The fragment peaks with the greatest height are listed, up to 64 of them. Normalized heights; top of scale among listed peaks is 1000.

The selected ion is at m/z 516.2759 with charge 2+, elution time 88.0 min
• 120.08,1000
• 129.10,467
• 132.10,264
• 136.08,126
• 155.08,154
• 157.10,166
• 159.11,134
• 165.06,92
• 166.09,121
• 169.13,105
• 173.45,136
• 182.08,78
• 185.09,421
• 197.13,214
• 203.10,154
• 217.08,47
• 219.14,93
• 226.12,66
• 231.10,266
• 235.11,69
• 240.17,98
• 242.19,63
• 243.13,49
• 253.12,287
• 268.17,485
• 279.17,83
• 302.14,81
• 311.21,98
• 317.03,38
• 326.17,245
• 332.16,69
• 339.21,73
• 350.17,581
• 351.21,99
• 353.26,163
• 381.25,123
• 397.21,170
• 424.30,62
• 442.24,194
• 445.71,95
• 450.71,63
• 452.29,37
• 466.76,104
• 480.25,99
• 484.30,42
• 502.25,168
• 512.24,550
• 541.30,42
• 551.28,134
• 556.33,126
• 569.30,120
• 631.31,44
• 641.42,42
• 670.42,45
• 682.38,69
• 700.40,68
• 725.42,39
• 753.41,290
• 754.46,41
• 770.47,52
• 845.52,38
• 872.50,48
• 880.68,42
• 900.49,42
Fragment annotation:
imm F: 120.08
y1: 166.09
a2: 203.10
APG internal: 226.12
b2: 231.10
y2-H2O: 235.11
y2: 253.12
PGL internal: 268.17
b3: 302.14
y3-H2O: 332.16
APGL internal: 339.21
y3: 350.17
PGLI internal: 381.25
a6: 541.30
b6-H2O: 551.28
b6: 569.30
b7: 682.38
Top candidate: TEAPGLIPSF (99%)
Elemental formula: C48H74N10O15; Calculated mass: 1030.5335 Da; Share of listed intensity explained: 39%; Backbone bonds with an ion: 6 of 9; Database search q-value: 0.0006; From protein: Ubiquilin-2 (UBQLN2, Q9UHD9); Location: 467-476; Organism: Homo sapiens; Order not shown by the fragments: T1-E2, P4-L6

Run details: The sample originates from Homo sapiens. No protease digestion was performed before the peptides were measured. The instrument in this experiment was Orbitrap Fusion.